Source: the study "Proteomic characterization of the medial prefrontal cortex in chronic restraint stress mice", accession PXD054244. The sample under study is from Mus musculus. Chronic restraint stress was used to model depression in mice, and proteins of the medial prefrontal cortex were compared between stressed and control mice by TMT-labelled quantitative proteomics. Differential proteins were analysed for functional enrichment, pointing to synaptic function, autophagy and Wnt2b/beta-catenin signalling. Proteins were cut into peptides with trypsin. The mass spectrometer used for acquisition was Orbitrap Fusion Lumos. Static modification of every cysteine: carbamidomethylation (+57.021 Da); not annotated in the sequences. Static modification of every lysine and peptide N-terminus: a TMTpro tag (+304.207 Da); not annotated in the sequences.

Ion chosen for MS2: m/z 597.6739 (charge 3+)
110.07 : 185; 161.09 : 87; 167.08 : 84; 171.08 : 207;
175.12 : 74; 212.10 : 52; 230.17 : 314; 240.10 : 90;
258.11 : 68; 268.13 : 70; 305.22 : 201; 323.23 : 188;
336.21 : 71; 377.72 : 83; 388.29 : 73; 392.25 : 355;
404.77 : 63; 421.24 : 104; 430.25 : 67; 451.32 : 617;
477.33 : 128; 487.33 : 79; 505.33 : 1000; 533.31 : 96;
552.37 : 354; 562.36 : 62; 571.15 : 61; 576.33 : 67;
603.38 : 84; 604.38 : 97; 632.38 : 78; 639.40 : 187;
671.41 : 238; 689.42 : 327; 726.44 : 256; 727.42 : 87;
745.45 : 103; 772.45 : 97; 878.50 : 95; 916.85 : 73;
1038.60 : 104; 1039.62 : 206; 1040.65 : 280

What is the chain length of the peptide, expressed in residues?
12 amino acid residues.

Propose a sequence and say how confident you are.
SLPSTSSTSSTK
Match confidence: 0.99

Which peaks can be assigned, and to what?
cleaved tag = 305.22 | b1 = 392.25 | y1 = 451.32 | a2 = 477.33 | b2 = 505.33 | y2 = 552.37 | y3 = 639.40 | b4-18 = 671.41 | b4 = 689.42 | y4 = 726.44 | b5-18 = 772.45

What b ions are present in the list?
b1, b2 and b4.